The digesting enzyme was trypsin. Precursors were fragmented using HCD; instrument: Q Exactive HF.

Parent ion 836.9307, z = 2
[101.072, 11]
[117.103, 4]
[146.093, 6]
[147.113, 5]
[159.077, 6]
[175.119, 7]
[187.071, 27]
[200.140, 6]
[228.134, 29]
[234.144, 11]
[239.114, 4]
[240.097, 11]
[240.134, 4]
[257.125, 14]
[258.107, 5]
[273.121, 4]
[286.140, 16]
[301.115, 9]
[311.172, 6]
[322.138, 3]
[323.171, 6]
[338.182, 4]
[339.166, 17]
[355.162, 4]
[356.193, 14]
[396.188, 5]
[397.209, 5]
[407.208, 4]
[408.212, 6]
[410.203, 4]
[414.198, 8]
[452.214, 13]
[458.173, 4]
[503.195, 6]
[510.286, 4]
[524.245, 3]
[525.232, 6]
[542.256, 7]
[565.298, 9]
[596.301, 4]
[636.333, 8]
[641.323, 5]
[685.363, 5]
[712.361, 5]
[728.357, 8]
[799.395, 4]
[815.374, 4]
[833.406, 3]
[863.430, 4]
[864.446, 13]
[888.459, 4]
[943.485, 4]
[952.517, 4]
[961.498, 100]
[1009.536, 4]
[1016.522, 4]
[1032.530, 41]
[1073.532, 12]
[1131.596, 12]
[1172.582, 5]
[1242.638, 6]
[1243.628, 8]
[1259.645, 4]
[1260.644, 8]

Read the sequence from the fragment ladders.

The precursor m/z of 836.9307 at charge 2+ translates to a neutral mass of 1671.847 Da.

y ions: C-terminus first, starting mass water plus a proton (19.018):
y1 147.113: +128.095 = K
y2 234.144: +87.031 = S
y3 397.209: +163.065 = Y
y4 510.286: +113.077 = L/I
y 864.446: +354.160 = an unresolved gap
y 961.498: +97.052 = P
y 1032.530: +71.032 = A
y 1131.596: +99.066 = V
Remaining mass between the last y ion and MH+: 541.26 = an unresolved gap

b series from the N-terminal end, starting value H+ (1.007):
b 187.071: +186.064 = maybe W, or A + D, or E + G; order not shown
b 286.140: +99.069 = V
b 414.198: +128.058 = Q
b 542.256: +128.058 = Q
b 641.323: +99.067 = V
b 712.361: +71.038 = A

So far the sequence reads <gap 186.064>VQQVAP<gap 354.160>LYSK, with masses in place of the unread parts. Leu and Ile weigh the same, so both are written L.

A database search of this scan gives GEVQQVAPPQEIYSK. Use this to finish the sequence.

186.064 Da is GE, whose residues add up to 186.064.
354.160 Da is PQE, whose residues add up to 354.154.
Its calculated mass is 1671.847 Da, and the precursor gives 1671.847.

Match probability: 99%
Assigned peaks: 101.072: Imm-Q | 147.113: y1+ | 159.077: a2+ | 187.071: b2+ | 200.140: int VQ-CO | 228.134: int VQ | 234.144: y2+ | 240.097: int QE-H2O | 257.125: int QQ | 258.107: int QE | 286.140: b3+ | 323.171: int PPQ | 355.162: int PQE | 356.193: int VQQ | 396.188: b4-H2O+ | 397.209: y3+ | 414.198: b4+ | 452.214: int PPQE | 510.286: y4+ | 524.245: b5-H2O+ | 525.232: b5-NH3+ | 542.256: b5+ | 565.298: int PPQEI | 641.323: b6+ | 685.363: y12-H2O++ | 712.361: b7+ | 728.357: int PPQEIY | 864.446: y7+ | 888.459: b9-H2O+ | 943.485: y8-H2O+ | 961.498: y8+ | 1016.522: b10-H2O+ | 1032.530: y9+ | 1131.596: y10+ | 1242.638: y11-NH3+